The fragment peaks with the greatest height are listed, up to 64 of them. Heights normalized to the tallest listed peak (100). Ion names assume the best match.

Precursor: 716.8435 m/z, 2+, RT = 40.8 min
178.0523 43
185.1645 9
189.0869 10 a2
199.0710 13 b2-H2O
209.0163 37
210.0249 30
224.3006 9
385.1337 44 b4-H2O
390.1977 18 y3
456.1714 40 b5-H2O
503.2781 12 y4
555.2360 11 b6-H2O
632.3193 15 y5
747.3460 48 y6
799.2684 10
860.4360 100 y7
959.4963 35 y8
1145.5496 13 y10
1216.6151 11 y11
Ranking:
  ESADAVLDEINEK (99%)
Elemental formula: C59H97N15O26; Monoisotopic mass: 1431.6729 Da; Matched intensity: 73%; Bond coverage: 8 of 12; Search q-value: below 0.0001; Species: Amycolatopsis mediterranei

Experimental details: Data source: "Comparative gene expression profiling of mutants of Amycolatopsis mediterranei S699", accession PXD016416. Sample: Amycolatopsis mediterranei S699. The sample: material: cells. Digest: trypsin. For these measurements the instrument was Q Exactive.